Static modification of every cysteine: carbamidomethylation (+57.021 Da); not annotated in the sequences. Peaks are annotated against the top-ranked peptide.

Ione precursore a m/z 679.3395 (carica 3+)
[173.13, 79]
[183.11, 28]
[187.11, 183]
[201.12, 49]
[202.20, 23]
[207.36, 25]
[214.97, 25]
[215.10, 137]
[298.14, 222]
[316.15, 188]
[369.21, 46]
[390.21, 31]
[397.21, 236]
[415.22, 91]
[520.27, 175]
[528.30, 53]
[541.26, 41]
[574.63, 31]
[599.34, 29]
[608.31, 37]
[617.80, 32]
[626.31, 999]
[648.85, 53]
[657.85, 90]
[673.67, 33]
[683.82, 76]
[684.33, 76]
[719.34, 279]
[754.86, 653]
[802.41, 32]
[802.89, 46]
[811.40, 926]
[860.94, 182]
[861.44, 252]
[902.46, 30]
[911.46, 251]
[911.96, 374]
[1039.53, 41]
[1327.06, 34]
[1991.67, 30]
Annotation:
y7 902.46
y8 1039.53
y8 2+ 520.27
y10 2+ 626.31
y11 2+ 683.82
y12 2+ 719.34
y13 2+ 754.86
y14 2+ 811.40
y15 2+ 860.94
y16 2+ 911.46
b2 215.10
b3 316.15
b4 415.22
b5 528.30
b6 599.34
y10-NH3 2+ 617.80
y14-NH3 2+ 802.89
b3-H2O 298.14
b4-H2O 397.21
a2 187.11
precursor-NH3 3+ 673.67
internal-VT-CO 173.13
internal-VT-H2O 183.11
internal-VT 201.12
y11 2+ iso1 684.33
y15 2+ iso1 861.44
y16 2+ iso1 911.96
Putative peptide: DVTVLAADPDHAQ[Deamidated]EIRER, probability 90%
PTMs: deamidation on Q13
Theoretical neutral mass: 2034.9970 Da
Precursor error: -0.2 ppm
Explained intensity: 92%
Bonds covered: 9 of 17
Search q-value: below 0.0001
Taxon: Ferrimicrobium acidiphilum
Measured neutral mass: 2034.997 Da
Stretches of unproven order: D1-V2, P9-D10, A12-R18

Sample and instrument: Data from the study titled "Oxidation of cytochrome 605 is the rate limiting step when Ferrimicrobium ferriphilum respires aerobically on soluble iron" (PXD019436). The sample material stems from Ferrimicrobium acidiphilum DSM 19497. Recorded for this sample: strain: DSM 19497; material: cells. Digestion was done with trypsin. Acquisition details: instrument Orbitrap Fusion, fragmentation HCD.